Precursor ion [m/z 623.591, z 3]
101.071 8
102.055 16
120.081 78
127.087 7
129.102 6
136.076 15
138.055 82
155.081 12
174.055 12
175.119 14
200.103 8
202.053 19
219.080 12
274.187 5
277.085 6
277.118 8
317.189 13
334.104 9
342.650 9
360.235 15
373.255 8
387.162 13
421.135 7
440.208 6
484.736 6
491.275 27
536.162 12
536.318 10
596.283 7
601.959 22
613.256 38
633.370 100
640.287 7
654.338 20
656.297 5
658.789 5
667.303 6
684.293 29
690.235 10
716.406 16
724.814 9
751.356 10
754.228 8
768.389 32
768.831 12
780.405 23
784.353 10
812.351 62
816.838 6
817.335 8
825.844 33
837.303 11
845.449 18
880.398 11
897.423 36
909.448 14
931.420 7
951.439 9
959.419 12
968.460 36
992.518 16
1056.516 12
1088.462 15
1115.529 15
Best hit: AM[+15.9949]DSDW[+31.9898]FAENYMGRK (90%)
Mods: oxidation on M2 and dioxidation on W6 | Intensity explained: 43% | Backbone bonds with an ion: 11 of 14 | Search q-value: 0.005 | Source protein: Trifunctional enzyme subunit beta, mitochondrial (HADHB, P55084) | Species: Homo sapiens | Observed mass: 1867.751 Da | Order not fixed by the main ion series: A1-M2, G13-K15
Marked peaks: 102.055 -> Imm-E, 120.081 -> Imm-F, 129.102 -> y1-18, 136.076 -> Imm-Y, 155.081 -> b2-64, 219.080 -> b2, 334.104 -> b3, 360.235 -> y3, 421.135 -> b4, 440.208 -> y7-18^2, 484.736 -> y8^2, 491.275 -> y4, 536.162 -> b5, 654.338 -> y5, 658.789 -> y10-17^2, 667.303 -> y10^2, 690.235 -> b6-64, 724.814 -> y11^2, 751.356 -> y6-17, 754.228 -> b6, 768.389 -> y6, 816.838 -> y13-18^2, 817.335 -> y13-17^2, 825.844 -> y13^2, 837.303 -> b7-64, 880.398 -> y7-17, 897.423 -> y7, 951.439 -> y8-17, 968.460 -> y8, 1115.529 -> y9

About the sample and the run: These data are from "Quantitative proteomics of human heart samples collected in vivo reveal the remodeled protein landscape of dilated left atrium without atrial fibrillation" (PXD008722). The biological material was derived from Homo sapiens. Experimental condition: material: right atrium biopsy; clinical group: mitral valve regurgitation; fraction: 8. The sample was digested using trypsin. Instrument: Q Exactive, HCD.